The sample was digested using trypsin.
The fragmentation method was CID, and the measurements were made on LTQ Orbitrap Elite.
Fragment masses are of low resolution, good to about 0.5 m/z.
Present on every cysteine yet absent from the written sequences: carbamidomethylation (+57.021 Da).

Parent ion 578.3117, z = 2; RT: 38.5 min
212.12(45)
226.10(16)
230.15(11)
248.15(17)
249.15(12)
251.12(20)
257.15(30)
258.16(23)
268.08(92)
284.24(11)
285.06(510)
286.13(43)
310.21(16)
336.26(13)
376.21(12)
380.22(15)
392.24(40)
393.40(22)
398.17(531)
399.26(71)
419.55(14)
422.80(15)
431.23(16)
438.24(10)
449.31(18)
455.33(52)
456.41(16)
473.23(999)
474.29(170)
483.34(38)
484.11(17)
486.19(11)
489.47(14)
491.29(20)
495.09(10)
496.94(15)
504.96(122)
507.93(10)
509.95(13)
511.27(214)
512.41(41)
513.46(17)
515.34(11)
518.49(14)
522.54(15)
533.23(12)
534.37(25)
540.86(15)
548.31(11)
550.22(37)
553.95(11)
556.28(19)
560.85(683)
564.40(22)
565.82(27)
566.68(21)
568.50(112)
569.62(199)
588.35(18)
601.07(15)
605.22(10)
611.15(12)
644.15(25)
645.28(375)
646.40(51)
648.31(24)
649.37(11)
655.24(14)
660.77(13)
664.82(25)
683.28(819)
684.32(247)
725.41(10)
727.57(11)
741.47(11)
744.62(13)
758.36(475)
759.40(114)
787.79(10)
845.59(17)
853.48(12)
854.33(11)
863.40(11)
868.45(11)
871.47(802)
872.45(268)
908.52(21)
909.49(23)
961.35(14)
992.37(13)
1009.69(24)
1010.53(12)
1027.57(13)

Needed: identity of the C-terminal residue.
Lysine [K].

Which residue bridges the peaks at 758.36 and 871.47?
The distance between the peaks is 113.11, which fits the residue mass of leucine or isoleucine (L/I), 113.08.

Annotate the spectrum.
473.23 y4 | 645.28 y6 +GD | 758.36 y7 +L | 871.47 y8 +L | 504.96 y9(2+) +H | 285.06 b2 +FH | 398.17 b3 +L | 511.27 b4 +L | 683.28 b6 +GD | 908.52 b8 +PQ | 268.08 b2-NH3 | 550.22 b5-H2O | 257.15 a2 | 483.34 a4 | 399.26 b3 iso1 | 474.29 y4 iso1 | 512.41 b4 iso1 | 646.40 y6 iso1 | 684.32 b6 iso1 | 759.40 y7 iso1 | 872.45 y8 iso1

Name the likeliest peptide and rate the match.
* FHLLGDPQTK (prob. 99%)

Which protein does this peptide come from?
Sialic acid-binding Ig-like lectin 7 (SIGLEC7, Q9Y286), residues 95 to 104.

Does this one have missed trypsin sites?
Count: 0.

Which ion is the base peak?
The signal at m/z 473.23 corresponds to y4, namely the last 4 residues (PQTK), charge 1+.